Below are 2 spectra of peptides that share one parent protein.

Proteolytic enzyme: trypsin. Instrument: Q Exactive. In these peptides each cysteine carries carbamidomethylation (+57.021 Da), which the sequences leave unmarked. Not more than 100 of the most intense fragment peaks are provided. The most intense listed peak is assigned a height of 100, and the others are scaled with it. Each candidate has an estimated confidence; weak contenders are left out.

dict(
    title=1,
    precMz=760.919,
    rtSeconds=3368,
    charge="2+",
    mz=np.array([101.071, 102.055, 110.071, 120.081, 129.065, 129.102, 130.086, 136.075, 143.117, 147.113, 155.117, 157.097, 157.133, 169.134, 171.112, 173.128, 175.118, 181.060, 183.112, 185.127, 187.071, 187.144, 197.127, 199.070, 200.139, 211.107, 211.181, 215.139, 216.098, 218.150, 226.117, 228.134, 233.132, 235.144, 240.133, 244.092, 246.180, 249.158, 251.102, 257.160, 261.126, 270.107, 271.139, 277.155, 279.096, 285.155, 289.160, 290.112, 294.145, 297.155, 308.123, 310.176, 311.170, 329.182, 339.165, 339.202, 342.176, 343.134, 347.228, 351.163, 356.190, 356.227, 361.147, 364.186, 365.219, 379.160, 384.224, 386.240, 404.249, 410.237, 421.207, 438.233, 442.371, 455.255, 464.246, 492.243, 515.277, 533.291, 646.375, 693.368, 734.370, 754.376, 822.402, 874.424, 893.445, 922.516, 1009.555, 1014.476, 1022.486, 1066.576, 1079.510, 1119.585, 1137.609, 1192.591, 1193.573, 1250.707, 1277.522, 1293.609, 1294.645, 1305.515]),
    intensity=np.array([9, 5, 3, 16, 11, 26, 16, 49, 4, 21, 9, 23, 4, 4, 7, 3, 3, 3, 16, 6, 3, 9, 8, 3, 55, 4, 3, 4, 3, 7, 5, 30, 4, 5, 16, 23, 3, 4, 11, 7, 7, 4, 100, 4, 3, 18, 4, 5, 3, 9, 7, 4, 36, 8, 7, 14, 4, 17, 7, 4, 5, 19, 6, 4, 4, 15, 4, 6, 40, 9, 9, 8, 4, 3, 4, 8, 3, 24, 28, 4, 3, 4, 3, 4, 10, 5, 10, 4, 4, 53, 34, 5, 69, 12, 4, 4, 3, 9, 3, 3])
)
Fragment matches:
101.07,internal AG-CO
102.06,immonium E
129.07,internal AG
129.10,a2
130.09,y1-NH3
136.08,immonium Y
147.11,y1
157.10,b2
157.13,internal IA-CO
185.13,internal IA
187.07,internal EG
216.10,internal AGS
246.18,y2
249.16,internal YI-CO
251.10,internal SY
271.14,b3
277.16,internal YI
285.16,internal GNI
290.11,internal GSY-H2O
308.12,internal GSY
347.23,y3
356.19,internal GNIA
356.23,a4
364.19,internal SYI
379.16,internal AGSY
384.22,b4
386.24,y4-H2O
404.25,y4
421.21,internal GSYI
438.23,b5-NH3
515.28,y5-H2O
533.29,y5
646.38,y6
922.52,y8
1009.56,y9
1066.58,y10
1137.61,y11
1250.71,y12
Peptide candidates:
  VGNIAGSYILEGTVK: 0.99
Likely co-fragmented peptide: NLTIGEAEQLYGGR (2+), giving y1 175.12, b2 228.13, y3 289.16, b3 329.18, y6 693.37, y7 822.40, y8 893.45, y9 1022.49, y10 1079.51, y11 1192.59

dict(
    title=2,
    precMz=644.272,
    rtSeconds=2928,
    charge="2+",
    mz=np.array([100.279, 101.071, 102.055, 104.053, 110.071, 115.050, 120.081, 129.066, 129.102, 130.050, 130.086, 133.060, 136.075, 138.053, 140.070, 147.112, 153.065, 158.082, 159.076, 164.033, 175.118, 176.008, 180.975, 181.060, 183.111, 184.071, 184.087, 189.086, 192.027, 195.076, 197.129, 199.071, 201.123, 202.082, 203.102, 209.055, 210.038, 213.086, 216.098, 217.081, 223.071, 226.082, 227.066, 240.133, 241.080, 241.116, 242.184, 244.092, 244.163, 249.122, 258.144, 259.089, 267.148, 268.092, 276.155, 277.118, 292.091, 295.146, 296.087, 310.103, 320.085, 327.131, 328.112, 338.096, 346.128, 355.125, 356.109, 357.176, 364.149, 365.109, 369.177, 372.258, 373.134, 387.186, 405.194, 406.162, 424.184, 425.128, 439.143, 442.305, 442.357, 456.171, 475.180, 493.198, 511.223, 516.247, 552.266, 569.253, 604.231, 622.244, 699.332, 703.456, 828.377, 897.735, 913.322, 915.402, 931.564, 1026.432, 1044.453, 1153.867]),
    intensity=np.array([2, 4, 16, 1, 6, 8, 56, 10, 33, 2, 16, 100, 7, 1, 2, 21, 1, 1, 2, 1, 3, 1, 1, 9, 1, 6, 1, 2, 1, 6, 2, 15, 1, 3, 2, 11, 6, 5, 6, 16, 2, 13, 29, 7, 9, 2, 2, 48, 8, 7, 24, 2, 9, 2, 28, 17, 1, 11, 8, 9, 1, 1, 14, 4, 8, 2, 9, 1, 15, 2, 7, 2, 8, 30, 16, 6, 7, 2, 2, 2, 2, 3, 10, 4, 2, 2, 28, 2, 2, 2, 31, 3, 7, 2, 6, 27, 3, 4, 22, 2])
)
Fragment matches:
101.07,immonium Q
102.06,immonium E
120.08,immonium F
129.10,y1-H2O
130.09,y1-NH3
147.11,y1
189.09,internal ES-CO
199.07,internal ES-H2O
216.10,a2
217.08,internal ES
226.08,b2-H2O
227.07,b2-NH3
244.09,b2
249.12,internal EF-CO
258.14,y2-H2O
267.15,internal FF-CO
276.16,y2
277.12,internal EF
295.15,internal FF
355.13,b3-H2O
356.11,b3-NH3
364.15,internal SEF
373.13,b3
387.19,y3-H2O
405.19,y3
406.16,internal FEE
424.18,internal EFF
552.27,y4
699.33,y5
828.38,y6
915.40,y7
1026.43,y8-H2O
1044.45,y8
Peptide candidates:
  DQESEFFEEK: 0.99

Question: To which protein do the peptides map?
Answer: Translation initiation factor IF-2 (infB, A0AA87TFZ0, Treponema medium).

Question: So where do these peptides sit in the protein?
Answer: DQESEFFEEK (276-285), VGNIAGSYILEGTVK (803-817).

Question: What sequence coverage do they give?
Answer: Residue count: 25 covered of 903 total (3%).